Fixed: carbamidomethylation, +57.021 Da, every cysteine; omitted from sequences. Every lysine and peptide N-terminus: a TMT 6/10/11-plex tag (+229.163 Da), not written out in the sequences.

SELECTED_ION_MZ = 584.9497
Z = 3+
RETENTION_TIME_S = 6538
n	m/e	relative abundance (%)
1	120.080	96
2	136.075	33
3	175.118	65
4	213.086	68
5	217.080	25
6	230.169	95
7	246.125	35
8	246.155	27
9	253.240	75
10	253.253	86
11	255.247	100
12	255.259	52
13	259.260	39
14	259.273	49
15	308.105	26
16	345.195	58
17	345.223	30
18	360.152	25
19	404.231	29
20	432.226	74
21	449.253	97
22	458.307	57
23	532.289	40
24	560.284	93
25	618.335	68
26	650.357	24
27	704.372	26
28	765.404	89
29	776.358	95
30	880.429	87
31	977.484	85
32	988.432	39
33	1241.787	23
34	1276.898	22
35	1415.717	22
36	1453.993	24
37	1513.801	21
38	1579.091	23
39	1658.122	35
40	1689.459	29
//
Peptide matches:
* DSQTDPDFCIVAR	near certain
Molecular formula: C71[13C]4H118N19[15N]O26S | Monoisotopic mass: 1751.8351 Da | Matched intensity: 61% | Backbone bonds with an ion: 11 of 12 | Source protein: phosphoenolpyruvate mutase (MGAL_10B037203, A0A8B6HP01) | Neutral mass: 1751.827 Da | Order taken from the database: T4-D5
Fragment ions: 175.118: y1; 246.155: y2; 345.223: y3; 458.307: y4; 618.335: y5; 765.404: y6; 880.429: y7; 977.484: y8; 345.195: b1; 432.226: b2; 560.284: b3; 776.358: b5; 988.432: b7; 404.231: a2; 532.289: a3; 213.086: internal DP; 217.080: internal TD; 308.105: internal FC; 360.152: internal PDF; 120.080: imm. F; 230.169: intact tag

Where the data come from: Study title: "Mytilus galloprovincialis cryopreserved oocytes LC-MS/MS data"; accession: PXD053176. Species of origin: Mytilus galloprovincialis. Conditions of this sample: material: oocytes; multiplexed conditions: seawater control, DMSO 1.5 M, ethylene glycol 1.5 M, each cryoprotectant with flash freezing or monitored slow freezing; fraction: 1. The peptides result from digestion with trypsin. Data were collected on LTQ Orbitrap Elite.